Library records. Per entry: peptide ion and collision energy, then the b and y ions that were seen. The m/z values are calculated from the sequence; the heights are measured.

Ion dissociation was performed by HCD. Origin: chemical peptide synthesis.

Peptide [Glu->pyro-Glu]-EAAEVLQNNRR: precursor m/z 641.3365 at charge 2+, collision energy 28
175.119;0.33 y1,
254.114;0.17 b3,
331.220;0.04 y2,
344.186;0.06 y5^2,
383.156;0.92 b4,
400.728;0.08 y6^2,
445.263;0.03 y3,
450.262;1.00 y7^2,
482.225;0.63 b5,
550.302;0.09 y9^2,
559.306;0.05 y4,
595.309;0.18 b6,
687.365;0.05 y5,
800.449;0.05 y6,
1107.554;0.15 b10

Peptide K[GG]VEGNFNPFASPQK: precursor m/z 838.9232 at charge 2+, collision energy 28
147.113;0.05 y1,
275.171;0.03 y2,
342.214;0.35 b2,
372.224;0.50 y3,
459.256;0.40 y4,
471.256;0.31 b3,
528.278;0.06 b4,
530.293;0.14 y5,
642.321;0.08 b5,
677.362;0.05 y6,
774.414;0.56 y7,
789.389;0.12 b6,
888.457;0.23 y8,
903.432;0.19 b7,
1035.526;0.18 y9,
1147.553;0.07 b9,
1149.569;0.10 y10,
1206.590;0.52 y11,
1218.590;0.14 b10,
1305.622;0.17 b11,
1335.633;1.00 y12,
1434.701;0.12 y13

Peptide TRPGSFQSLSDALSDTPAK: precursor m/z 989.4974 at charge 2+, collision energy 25
147.113;0.11 y1,
218.150;0.04 y2,
258.156;0.17 b2,
315.203;1.00 y3,
416.250;0.76 y4,
531.277;0.06 y5,
618.309;0.19 y6,
624.304;0.06 b12^2,
731.393;0.06 y7,
774.389;0.06 b7,
781.876;0.04 b15^2,
802.430;0.41 y8,
832.400;0.13 b16^2,
860.923;0.15 y17^2,
861.421;0.13 b8,
916.445;0.09 b18^2,
917.457;0.04 y9,
938.974;0.02 y18^2,
974.505;0.19 b9,
1004.490;0.06 y10,
1061.537;0.04 b10,
1117.573;0.02 y11,
1176.564;0.48 b11,
1204.606;0.06 y12,
1247.601;0.09 b12,
1332.664;0.04 y13,
1360.686;0.19 b13,
1447.718;0.06 b14,
1562.745;0.74 b15,
1663.792;0.50 b16,
1720.839;0.20 y17,
1831.882;0.04 b18

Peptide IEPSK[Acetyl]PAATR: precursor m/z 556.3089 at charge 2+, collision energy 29
175.119;0.02 y1,
243.134;0.11 b2,
258.150;0.01 y5^2,
343.203;0.03 y6^2,
386.719;0.02 y7^2,
435.246;1.00 y8^2,
515.294;0.27 y5,
685.399;0.04 y6,
772.431;0.07 y7,
869.484;0.34 y8

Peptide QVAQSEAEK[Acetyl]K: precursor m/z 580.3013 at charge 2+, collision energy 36
147.113;0.19 y1,
228.134;0.30 b2,
299.171;0.26 b3,
317.218;1.00 y2,
427.230;0.01 b4,
446.261;0.22 y3,
517.298;0.45 y4,
646.341;0.18 y5,
733.373;0.70 y6,
861.431;0.12 y7,
932.468;0.58 y8,
1013.490;0.02 b9,
1031.537;0.05 y9

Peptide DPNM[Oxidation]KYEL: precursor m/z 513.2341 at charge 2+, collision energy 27
132.102;0.62 y1,
213.087;0.17 b2,
261.145;0.10 y2,
327.130;0.07 b3,
383.165;0.06 b6^2,
407.194;0.13 y6^2,
424.208;0.08 y3,
447.687;0.67 b7^2,
455.721;1.00 y7^2,
474.165;0.14 b4,
552.303;0.19 y4,
602.260;0.13 b5,
699.338;0.20 y5,
765.324;0.30 b6,
813.381;0.35 y6,
894.366;0.54 b7,
910.434;0.01 y7

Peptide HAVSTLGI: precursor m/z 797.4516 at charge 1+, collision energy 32
209.103;1.00 b2,
302.207;0.04 y3,
308.172;0.70 b3,
395.204;0.19 b4,
403.255;0.02 y4,
490.287;0.02 y5,
496.251;0.21 b5,
589.356;0.04 y6,
609.336;0.31 b6,
666.357;0.16 b7

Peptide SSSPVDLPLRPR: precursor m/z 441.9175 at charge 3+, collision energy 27
175.071;0.09 b2,
175.119;0.01 y1,
272.172;0.02 y2,
319.708;0.03 y5^2,
376.250;0.35 y6^2,
433.764;0.24 y7^2,
483.298;0.30 y8^2,
531.825;1.00 y9^2,
575.341;0.61 y10^2,
618.857;0.10 y11^2,
638.410;0.04 y5,
866.521;0.01 y7

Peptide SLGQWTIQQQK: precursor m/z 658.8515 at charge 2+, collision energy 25
147.113;0.12 y1,
201.123;0.52 b2,
258.145;0.16 b3,
275.171;0.29 y2,
386.203;0.37 b4,
403.230;0.22 y3,
466.253;0.13 y7^2,
530.283;0.10 y8^2,
531.289;0.44 y4,
558.793;0.24 y9^2,
572.283;0.19 b5,
615.336;0.05 y10^2,
644.373;0.36 y5,
673.330;0.07 b6,
745.420;0.85 y6,
786.414;0.05 b7,
914.473;0.10 b8,
931.500;1.00 y7,
1042.532;0.05 b9,
1059.558;0.06 y8,
1116.580;0.47 y9,
1170.590;0.04 b10